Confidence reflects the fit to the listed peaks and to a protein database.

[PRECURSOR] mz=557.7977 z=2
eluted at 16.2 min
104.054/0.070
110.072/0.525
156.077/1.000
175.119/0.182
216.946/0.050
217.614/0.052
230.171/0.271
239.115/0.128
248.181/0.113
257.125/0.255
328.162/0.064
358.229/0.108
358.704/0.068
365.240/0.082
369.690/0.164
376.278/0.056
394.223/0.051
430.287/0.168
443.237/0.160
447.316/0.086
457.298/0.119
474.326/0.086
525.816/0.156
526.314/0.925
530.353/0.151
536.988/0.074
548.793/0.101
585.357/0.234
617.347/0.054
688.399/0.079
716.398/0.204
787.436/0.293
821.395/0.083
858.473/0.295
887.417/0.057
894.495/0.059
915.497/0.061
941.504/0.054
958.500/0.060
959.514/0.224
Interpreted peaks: 156.077: y1; 257.125: y2; 328.162: y3; 358.229: b1; 457.298: b2; 585.357: b3; 716.398: b4; 787.436: b5; 858.473: b6; 959.514: b7; 239.115: y2-H2O; 941.504: b7-H2O; 688.399: a4; 548.793: p-H2O++; 104.054: immonium M; 110.072: immonium H; 230.171: intact tag
What it could be: {"(+229.16)-QVQMAATH": "99%"}
PTMs: a TMT 6/10/11-plex tag on the N-terminus; Monoisotopic mass: 1113.5804 Da; Error: +0.4 ppm; Matched intensity: 57%; Protein match: Transcription initiation factor IIB (Gtf2b, P62916); Location: 227-234; Species: Rattus norvegicus; Cleavage: one end was not made by the enzyme

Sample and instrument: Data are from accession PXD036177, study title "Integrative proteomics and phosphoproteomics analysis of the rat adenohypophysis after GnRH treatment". The biological material was derived from Rattus norvegicus. Proteolytic enzyme: trypsin. Spectra from Q Exactive HF, fragmentation method HCD.